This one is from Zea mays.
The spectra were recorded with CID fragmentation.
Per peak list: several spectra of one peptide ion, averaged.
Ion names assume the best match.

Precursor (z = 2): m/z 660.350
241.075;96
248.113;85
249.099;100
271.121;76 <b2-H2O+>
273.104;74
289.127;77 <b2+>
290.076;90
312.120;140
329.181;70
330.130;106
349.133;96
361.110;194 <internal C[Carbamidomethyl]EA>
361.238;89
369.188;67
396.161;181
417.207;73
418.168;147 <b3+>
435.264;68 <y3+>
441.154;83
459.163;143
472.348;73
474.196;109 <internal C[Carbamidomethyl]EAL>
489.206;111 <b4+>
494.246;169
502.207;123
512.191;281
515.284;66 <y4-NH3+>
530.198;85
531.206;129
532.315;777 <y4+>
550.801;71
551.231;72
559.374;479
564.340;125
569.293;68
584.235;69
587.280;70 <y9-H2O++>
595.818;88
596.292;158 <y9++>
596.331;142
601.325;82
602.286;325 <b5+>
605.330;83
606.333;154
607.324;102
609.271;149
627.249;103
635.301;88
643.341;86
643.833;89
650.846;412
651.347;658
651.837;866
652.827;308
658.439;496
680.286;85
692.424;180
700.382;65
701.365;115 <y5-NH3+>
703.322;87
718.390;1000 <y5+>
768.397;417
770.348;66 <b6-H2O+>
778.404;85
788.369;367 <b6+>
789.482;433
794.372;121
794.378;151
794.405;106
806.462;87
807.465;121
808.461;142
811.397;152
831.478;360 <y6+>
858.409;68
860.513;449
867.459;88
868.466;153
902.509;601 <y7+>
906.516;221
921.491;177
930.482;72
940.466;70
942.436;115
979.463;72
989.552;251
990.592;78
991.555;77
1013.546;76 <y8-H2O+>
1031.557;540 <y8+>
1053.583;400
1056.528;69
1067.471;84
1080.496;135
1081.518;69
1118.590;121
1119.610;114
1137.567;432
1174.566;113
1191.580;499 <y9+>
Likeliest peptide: KC[Carbamidomethyl]EALWPIFR
P(correct): 0.99
Modified residues: carbamidomethylation on C2; Bonds covered: 7 of 9; Residues the ladder does not order: I8-R10